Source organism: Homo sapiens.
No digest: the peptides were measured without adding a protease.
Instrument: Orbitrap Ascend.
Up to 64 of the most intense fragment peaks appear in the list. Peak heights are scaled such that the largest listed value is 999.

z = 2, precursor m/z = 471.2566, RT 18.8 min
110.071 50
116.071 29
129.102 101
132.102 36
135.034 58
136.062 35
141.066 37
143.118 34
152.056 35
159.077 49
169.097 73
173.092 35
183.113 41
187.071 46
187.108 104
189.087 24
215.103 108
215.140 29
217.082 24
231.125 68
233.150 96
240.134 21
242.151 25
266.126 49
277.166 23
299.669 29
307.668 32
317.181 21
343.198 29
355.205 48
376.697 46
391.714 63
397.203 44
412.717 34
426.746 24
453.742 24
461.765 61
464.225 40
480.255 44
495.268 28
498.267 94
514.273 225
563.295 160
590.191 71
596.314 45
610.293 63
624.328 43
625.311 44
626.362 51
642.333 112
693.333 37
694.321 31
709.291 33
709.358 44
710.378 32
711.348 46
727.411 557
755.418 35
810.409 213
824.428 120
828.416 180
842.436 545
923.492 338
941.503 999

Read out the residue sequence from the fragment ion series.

The 2+ precursor at m/z 471.2566 corresponds to a neutral mass of 940.499 Da.

Beginning at water plus a proton (19.018), read the y ions from the C-terminus:
y1 132.102: +113.084 = L/I
y2 233.150: +101.048 = T
y4 498.267: +265.117 = a gap that could be H + Q
y5 626.362: +128.095 = K
y6 727.411: +101.049 = T
y7 842.436: +115.025 = D
The last y ion falls 99.07 short of MH+, which corresponds to V

Stepping through the b ions from the N-terminus, beginning from a proton (1.007):
b2 215.103: +214.096 = a gap that could be D + V
b(n) 709.358: +494.255 = a gap, left open
b(n) 810.409: +101.051 = T
Last b ion to MH+ minus water: 113.09 = L/I

That gives VDTK[gap 265.117]TL; these steps do not settle the rest. L stands for leucine or isoleucine, which have the same mass.

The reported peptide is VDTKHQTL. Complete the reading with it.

HQ weighs 265.117, for the gap of 265.117.
The peptide's calculated mass is 940.498 Da.

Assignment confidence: almost certain, 99%
Assigned peaks:
110.071  imm(H)
132.102  y1
187.108  a2
189.087  int. DT-CO
215.103  b2
215.140  y2-H2O
217.082  int. DT
233.150  y2
266.126  int. HQ
343.198  y3-H2O
355.205  y6-H2O²⁺
412.717  y7-H2O²⁺
480.255  y4-H2O
495.268  int. TKHQ
498.267  y4
563.295  b5-H2O
626.362  y5
709.358  b6
710.378  y6-NH3
727.411  y6
810.409  b7
824.428  y7-H2O
842.436  y7
941.503  parent